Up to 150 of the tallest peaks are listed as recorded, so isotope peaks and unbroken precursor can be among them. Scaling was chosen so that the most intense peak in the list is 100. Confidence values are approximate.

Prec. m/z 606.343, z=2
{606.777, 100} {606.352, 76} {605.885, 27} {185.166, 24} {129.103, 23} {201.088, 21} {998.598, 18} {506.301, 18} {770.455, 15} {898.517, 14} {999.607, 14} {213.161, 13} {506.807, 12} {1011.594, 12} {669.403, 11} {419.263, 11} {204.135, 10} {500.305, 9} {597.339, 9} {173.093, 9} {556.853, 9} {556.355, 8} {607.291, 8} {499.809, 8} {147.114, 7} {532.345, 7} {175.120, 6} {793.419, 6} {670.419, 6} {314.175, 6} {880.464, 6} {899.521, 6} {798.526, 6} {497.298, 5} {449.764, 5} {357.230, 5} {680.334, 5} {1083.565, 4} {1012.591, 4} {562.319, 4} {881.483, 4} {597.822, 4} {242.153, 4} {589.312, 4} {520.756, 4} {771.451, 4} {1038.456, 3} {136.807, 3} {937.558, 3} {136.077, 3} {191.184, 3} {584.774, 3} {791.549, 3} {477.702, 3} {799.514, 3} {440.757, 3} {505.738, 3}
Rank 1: AEIQTHISKGK
ID confidence: 99%
Next best: nothing close
Modified residues: none
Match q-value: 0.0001
Measured neutral mass: 1210.671 Da
Order not fixed by the main ion series: A1-E2
Explained peaks: 129.103 (y1-H2O) | 147.114 (y1) | 173.093 (a2) | 201.088 (b2) | 204.135 (y2) | 242.153 (int IQ) | 314.175 (b3) | 419.263 (y4) | 440.757 (y8-H2O++) | 449.764 (y8++) | 497.298 (y9-H2O++) | 506.301 (y9++) | 506.807 (y9++ M+1) | 532.345 (y5) | 562.319 (y10-NH3++) | 597.339 (precursor-H2O++) | 597.822 (precursor-NH3++) | 669.403 (y6) | 680.334 (b6) | 770.455 (y7) | 771.451 (y7 M+1) | 793.419 (b7) | 880.464 (b8) | 881.483 (y8-NH3) | 898.517 (y8) | 899.521 (y8 M+1) | 1011.594 (y9) | 1012.591 (y9 M+1)

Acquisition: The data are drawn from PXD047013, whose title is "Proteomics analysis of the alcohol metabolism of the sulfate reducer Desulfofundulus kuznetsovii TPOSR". Origin (species): Desulfofundulus sp. TPOSR. Experimental condition: strain: TPOSR (DSM 110707); genome: GCF_011393055.1; material: cells; treatment: lactate (20 mM) as electron donor; time: mid-exponential phase. Digestion of the proteins employed trypsin. Instrument: Orbitrap Exploris 480; fragmentation: HCD.